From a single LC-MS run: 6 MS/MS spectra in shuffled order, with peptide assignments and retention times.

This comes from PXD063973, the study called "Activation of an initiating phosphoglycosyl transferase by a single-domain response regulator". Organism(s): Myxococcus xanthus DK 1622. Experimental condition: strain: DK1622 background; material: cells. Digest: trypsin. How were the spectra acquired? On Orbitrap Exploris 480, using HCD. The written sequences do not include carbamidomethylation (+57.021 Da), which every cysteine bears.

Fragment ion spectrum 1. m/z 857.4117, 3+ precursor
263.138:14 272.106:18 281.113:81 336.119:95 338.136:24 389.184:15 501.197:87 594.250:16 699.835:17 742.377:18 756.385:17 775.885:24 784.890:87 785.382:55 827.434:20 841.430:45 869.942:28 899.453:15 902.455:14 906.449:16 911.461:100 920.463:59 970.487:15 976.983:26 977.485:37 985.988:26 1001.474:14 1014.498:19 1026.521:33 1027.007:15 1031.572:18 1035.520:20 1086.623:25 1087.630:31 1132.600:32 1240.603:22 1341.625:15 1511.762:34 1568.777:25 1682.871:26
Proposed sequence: FGGPIGDVRDPETGLGIGTMVYGDF
Confidence in the match: 99%
Lower-ranked matches: none
Identified fragments: {"263.14": "int. VY", "281.11": "y2", "336.12": "int. YGD", "338.14": "y3", "389.18": "int. GTMV", "501.20": "y4", "699.84": "b14(2+)", "756.39": "b15(2+)", "775.89": "b16-H2O(2+)", "784.89": "b16(2+)", "841.43": "b17(2+)", "869.94": "b18(2+)", "911.46": "b19-H2O(2+)", "920.46": "b19(2+)", "976.98": "b20-H2O(2+)", "977.49": "b20-NH3(2+)", "985.99": "b20(2+)", "1014.50": "b10", "1026.52": "b21-H2O(2+)", "1027.01": "b21-NH3(2+)", "1035.52": "b21(2+)", "1240.60": "b12", "1341.63": "b13", "1511.76": "b15", "1568.78": "b16"}
RT (min): 38.9

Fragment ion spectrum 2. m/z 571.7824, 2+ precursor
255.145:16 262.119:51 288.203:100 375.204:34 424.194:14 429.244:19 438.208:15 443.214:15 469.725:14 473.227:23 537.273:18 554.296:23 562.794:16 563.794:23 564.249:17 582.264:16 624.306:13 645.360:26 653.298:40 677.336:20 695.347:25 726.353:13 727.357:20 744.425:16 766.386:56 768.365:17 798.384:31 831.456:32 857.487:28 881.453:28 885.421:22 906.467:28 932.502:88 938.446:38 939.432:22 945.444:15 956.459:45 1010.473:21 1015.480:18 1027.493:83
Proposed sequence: NFLSQHASAAP
Confidence in the match: 99%
Lower-ranked matches: none
Identified fragments: {"262.12": "b2", "375.20": "b3", "424.19": "int. SQHA", "443.21": "b8(2+)", "469.73": "b9-H2O(2+)", "727.36": "b6", "768.37": "y8", "798.38": "b7", "881.45": "y9", "885.42": "b8", "938.45": "b9-H2O", "939.43": "b9-NH3", "956.46": "b9", "1010.47": "b10-NH3", "1027.49": "b10"}
RT (min): 19.4

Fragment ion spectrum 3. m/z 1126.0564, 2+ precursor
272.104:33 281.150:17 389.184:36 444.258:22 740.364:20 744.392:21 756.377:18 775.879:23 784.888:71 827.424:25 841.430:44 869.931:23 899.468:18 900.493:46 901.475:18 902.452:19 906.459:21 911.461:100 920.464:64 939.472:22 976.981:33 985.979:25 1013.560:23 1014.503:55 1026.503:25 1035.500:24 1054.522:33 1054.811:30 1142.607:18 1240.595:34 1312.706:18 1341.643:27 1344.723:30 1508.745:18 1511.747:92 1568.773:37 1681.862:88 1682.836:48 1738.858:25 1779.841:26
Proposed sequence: FGGPIGDVRDPETGLGIGTMVY
Confidence in the match: 99%
Lower-ranked matches: none
Identified fragments: {"281.15": "y2", "389.18": "int. GTMV", "740.36": "y7", "756.38": "b15(2+)", "775.88": "b16-H2O(2+)", "784.89": "b16(2+)", "841.43": "b17(2+)", "869.93": "b18(2+)", "899.47": "b9", "911.46": "b19-H2O(2+)", "920.46": "b19(2+)", "976.98": "b20-H2O(2+)", "985.98": "b20(2+)", "1014.50": "b10", "1026.50": "b21-H2O(2+)", "1035.50": "b21(2+)", "1240.60": "b12", "1341.64": "b13", "1508.75": "y14", "1511.75": "b15", "1568.77": "b16", "1681.86": "b17", "1738.86": "b18", "1779.84": "y17"}
RT (min): 35.4

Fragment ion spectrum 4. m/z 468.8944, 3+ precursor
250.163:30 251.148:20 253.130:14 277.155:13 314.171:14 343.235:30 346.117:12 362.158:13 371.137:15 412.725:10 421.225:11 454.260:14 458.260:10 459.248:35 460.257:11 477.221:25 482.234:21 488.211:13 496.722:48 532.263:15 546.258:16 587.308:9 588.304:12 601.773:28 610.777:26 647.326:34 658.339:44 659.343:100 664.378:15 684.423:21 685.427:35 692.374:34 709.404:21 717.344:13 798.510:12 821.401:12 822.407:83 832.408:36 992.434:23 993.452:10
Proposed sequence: AIEVCGQGISHHP
Confidence in the match: 99%
Lower-ranked matches: none
Identified fragments: {"253.13": "y2", "314.17": "b3", "346.12": "int. CGQ", "362.16": "int. SHH", "477.22": "y4", "488.21": "y9-NH3(2+)", "496.72": "y9(2+)", "546.26": "y10(2+)", "601.77": "y11-H2O(2+)", "610.78": "y11(2+)", "647.33": "y6", "832.41": "y8", "992.43": "y9"}
RT (min): 15.2

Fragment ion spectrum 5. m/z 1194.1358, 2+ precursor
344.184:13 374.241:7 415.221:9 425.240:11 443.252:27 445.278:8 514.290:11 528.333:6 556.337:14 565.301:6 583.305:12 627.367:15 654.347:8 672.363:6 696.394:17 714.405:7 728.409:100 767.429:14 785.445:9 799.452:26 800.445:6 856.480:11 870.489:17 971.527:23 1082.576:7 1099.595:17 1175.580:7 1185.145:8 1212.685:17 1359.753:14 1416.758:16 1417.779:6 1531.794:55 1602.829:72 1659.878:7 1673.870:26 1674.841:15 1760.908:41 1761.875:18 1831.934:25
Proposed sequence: VITEIASAAN[+0.9840]GFLQTAAPWAQVK
Confidence in the match: 99%
Lower-ranked matches: none
Identified fragments: {"344.18": "int. ITE", "374.24": "y3", "415.22": "int. TEIA", "425.24": "b4-H2O", "443.25": "b4", "445.28": "y4", "556.34": "b5", "627.37": "b6", "696.39": "b7-H2O", "714.41": "b7", "728.41": "y6", "767.43": "b8-H2O", "785.45": "b8", "799.45": "y7", "856.48": "b9", "870.49": "y8", "971.53": "y9", "1082.58": "y10-NH3", "1099.60": "y10", "1175.58": "b12", "1185.15": "precursor-H2O(2+)", "1212.69": "y11", "1359.75": "y12", "1416.76": "b14", "1531.79": "y14", "1602.83": "y15", "1659.88": "b17", "1673.87": "y16", "1760.91": "y17", "1831.93": "y18"}
RT (min): 35.9

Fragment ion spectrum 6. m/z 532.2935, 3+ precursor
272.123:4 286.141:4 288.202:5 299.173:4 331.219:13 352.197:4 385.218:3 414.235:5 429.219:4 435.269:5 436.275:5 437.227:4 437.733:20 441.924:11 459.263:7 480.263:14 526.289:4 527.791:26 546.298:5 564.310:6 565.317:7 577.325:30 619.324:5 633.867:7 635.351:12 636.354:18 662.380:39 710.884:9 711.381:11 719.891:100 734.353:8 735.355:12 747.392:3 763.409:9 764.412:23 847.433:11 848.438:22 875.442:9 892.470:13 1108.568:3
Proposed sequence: GVDGLVHISALSDRR
Confidence in the match: 99%
Lower-ranked matches: none
Identified fragments: {"272.12": "b3", "286.14": "int. DGL", "331.22": "y2", "429.22": "y3-NH3", "441.92": "y12(3+)", "459.26": "y8(2+)", "480.26": "y13(3+)", "526.29": "precursor-H2O(3+)", "527.79": "y9(2+)", "577.33": "y10(2+)", "633.87": "y11(2+)", "662.38": "y12(2+)", "710.88": "b14(2+)", "711.38": "y13-NH3(2+)", "719.89": "y13(2+)"}
RT (min): 22.4